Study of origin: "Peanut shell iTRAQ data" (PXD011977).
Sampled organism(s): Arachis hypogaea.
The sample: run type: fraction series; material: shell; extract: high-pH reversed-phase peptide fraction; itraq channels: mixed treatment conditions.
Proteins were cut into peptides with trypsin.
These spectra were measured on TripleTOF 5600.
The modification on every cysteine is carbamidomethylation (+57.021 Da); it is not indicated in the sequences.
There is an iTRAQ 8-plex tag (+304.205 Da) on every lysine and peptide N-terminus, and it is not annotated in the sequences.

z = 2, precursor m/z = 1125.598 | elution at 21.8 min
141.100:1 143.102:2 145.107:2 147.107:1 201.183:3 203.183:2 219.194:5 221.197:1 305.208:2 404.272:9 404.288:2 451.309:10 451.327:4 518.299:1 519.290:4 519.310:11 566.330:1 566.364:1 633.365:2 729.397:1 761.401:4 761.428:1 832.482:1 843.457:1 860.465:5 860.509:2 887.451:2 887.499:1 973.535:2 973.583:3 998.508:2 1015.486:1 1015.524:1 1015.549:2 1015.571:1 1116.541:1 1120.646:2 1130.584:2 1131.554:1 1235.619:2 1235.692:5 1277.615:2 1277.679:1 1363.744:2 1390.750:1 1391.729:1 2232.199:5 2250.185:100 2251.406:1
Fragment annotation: b1 at 404.288, y1 at 451.327, b2 at 519.310, y3 at 729.397, b4 at 761.401, a5 at 832.482, b5-NH3 at 843.457, b5 at 860.465, y6-NH3 at 998.508, y6 at 1015.524, b7 at 1120.646, y7 at 1130.584, y8 at 1277.615, precursor at 2250.185
Interpretation: VN[Deamidated]NQVLFDQGTYDK
Confidence in the match: probable
Modified residues: deamidation on N2 | Intensity explained: 62% | Observed mass: 2249.181 Da | Order taken from the database: N3-Q4, Q9-T11, Y12-D13